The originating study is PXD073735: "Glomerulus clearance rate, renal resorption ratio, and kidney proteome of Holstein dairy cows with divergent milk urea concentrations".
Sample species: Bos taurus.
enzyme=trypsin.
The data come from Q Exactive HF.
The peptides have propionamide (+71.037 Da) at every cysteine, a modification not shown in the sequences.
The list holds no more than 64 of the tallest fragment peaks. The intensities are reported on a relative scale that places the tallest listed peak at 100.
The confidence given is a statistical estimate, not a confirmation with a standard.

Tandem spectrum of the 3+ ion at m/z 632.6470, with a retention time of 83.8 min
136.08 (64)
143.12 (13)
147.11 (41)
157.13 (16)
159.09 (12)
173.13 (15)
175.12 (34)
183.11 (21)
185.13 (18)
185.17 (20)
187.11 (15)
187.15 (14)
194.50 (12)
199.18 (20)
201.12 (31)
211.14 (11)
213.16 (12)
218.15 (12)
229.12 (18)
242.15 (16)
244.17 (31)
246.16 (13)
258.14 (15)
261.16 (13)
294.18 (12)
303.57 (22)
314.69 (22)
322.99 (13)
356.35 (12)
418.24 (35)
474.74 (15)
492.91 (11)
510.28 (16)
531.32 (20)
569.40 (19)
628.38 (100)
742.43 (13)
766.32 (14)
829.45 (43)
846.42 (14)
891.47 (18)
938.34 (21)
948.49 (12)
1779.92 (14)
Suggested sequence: YGMTEIGMALSNPLTAAR (0.90)
PTMs: none
Monoisotopic mass: 1894.9281 Da
Mass error: -4.7 ppm
Matched intensity: 37%
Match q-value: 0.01
Protein: Malonate--CoA ligase ACSF3, mitochondrial (ACSF3, Q58DN7)
Taxon: Bos taurus
Observed mass: 1894.919 Da
What each peak is: 136.08 is Y immonium | 175.12 is y1 | 246.16 is y2 | 314.69 is y6 2+ | 418.24 is y4 | 531.32 is y5 | 628.38 is y6 | 742.43 is y7 | 829.45 is y8